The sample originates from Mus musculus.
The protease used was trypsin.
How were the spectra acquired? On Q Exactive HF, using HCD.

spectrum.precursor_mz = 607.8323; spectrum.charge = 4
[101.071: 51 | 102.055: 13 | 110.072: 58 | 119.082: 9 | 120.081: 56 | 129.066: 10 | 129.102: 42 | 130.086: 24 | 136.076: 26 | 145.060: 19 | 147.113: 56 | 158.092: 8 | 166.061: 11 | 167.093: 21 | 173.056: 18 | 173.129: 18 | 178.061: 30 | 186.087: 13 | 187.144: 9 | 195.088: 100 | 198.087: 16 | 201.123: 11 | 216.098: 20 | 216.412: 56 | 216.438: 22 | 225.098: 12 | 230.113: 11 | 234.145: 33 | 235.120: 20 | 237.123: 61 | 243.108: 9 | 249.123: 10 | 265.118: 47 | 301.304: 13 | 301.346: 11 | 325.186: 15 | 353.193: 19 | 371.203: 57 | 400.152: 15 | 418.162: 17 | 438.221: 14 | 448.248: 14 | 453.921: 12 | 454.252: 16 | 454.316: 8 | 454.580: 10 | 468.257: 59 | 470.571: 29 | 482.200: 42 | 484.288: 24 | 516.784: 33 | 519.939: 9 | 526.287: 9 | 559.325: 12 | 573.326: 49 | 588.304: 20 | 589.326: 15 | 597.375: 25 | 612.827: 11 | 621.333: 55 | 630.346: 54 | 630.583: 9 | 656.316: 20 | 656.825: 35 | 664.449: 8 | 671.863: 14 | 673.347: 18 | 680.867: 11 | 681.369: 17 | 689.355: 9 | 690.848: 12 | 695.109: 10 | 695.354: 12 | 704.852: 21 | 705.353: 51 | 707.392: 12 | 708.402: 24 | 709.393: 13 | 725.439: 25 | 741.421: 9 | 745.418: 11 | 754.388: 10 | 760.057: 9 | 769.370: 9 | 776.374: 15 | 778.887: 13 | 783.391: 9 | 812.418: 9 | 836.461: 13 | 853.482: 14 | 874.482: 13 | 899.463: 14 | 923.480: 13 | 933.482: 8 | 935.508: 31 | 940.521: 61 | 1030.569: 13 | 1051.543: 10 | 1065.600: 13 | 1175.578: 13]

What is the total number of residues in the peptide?
The peptide has 22 residues.

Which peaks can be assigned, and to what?
147.113 [y1]; 234.145 [y2]; 371.203 [y3]; 484.288 [y4]; 597.375 [y5]; 725.439 [y6]; 853.482 [y7]; 940.521 [y8]; 745.418 [y20³⁺]; 195.088 [b2]; 482.200 [b5]; 935.508 [b9]; 468.257 [b9²⁺]; 516.784 [b10²⁺]; 573.326 [b11²⁺]; 630.346 [b12²⁺]; 680.867 [b13²⁺]; 454.252 [b13³⁺]; 129.102 [y1-H2O]; 130.086 [y1-NH3]; 353.193 [y3-H2O]; 708.402 [y6-NH3]; 836.461 [y7-NH3]; 1051.543 [y9-NH3]; 671.863 [b13-H2O²⁺]; 167.093 [a2]; 198.087 [int NT-H2O]; 216.098 [int NT]; 225.098 [int HS]; 230.113 [int TQ]; 325.186 [int PLN]; 454.316 [int LRLA]; 101.071 [Imm-Q]; 110.072 [Imm-H]; 681.369 [b13²⁺ isotope]

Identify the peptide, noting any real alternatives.
1) GHATDLRLAPLNTQSQQLIHSK [secure, 99%]

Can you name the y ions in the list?
y1, y2, y3, y4, y5, y6, y7, y8 and y20.